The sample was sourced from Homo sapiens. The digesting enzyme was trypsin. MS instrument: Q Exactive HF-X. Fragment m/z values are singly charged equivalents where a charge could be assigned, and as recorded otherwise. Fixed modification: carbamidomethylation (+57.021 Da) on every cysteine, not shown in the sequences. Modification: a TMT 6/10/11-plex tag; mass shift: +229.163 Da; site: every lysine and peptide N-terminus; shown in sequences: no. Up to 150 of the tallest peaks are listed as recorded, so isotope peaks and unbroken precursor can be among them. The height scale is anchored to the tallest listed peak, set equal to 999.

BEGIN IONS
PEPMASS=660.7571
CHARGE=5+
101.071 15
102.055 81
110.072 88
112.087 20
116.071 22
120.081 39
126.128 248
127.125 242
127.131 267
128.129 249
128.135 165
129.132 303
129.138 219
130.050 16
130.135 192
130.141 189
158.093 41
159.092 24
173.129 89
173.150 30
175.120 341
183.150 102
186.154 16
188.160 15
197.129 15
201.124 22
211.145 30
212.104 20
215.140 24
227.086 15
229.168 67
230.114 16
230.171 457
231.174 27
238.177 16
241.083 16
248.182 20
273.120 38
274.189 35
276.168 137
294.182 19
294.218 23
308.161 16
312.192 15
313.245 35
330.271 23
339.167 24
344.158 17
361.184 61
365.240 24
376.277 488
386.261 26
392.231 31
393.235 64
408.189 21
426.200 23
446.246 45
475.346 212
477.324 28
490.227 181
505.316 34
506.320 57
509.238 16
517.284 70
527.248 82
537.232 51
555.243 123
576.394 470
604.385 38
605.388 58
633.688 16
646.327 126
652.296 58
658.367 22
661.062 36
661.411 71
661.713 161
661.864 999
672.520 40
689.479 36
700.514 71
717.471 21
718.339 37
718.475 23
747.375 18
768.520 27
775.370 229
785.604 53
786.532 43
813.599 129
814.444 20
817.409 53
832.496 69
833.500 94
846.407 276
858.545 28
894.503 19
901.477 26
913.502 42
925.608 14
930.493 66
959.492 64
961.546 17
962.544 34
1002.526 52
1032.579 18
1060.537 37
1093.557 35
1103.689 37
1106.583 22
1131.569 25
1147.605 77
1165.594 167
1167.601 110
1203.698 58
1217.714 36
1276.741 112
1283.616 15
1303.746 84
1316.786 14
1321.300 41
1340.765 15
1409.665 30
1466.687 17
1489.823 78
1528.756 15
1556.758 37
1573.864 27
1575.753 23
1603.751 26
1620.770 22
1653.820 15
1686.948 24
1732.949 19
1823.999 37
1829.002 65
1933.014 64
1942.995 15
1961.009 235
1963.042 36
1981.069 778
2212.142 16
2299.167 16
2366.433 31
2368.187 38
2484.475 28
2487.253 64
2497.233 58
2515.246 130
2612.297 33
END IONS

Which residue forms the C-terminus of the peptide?
Lysine, written K.

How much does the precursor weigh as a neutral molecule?
The m/z less the proton mass (1.00728), all multiplied by 5, is 3298.749 Da.

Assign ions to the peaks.
- 376.277: y1
- 475.346: y2
- 238.177: y2^2
- 576.394: y3
- 689.479: y4
- 786.532: y5
- 1340.765: y11
- 446.246: b2
- 517.284: b3
- 646.327: b4
- 775.370: b5
- 846.407: b6
- 959.492: b7
- 1060.537: b8
- 768.520: y5-18
- 1942.995: b14-17
- 2368.187: b19-17
- 2497.233: b20-17
- 747.375: a5
- 294.182: int. PIT-18
- 312.192: int. PIT
- 339.167: int. PPGS
- 426.200: int. PPGSS
- 555.243: int. PPGSSE
- 102.055: immonium E
- 110.072: immonium H
- 120.081: immonium F
- 230.171: tag ion
- 126.128: reporter ion
- 127.125: reporter ion
- 127.131: reporter ion
- 128.129: reporter ion
- 128.135: reporter ion
- 129.132: reporter ion
- 129.138: reporter ion
- 130.135: reporter ion
- 130.141: reporter ion
- 231.174: tag ion iso1

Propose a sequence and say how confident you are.
SEAEEAITSFNGHKPPGSSEPITVK (confidence 99%)

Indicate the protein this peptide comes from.
ELAV-like protein 1 (ELAVL1, Q15717), residues 158 to 182.

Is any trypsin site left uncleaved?
None present.

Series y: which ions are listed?
y1, y2, y3, y4, y5 and y11.

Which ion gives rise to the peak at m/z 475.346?
The m/z 475.346 peak is y2, meaning the last 2 residues (VK), charge 1+.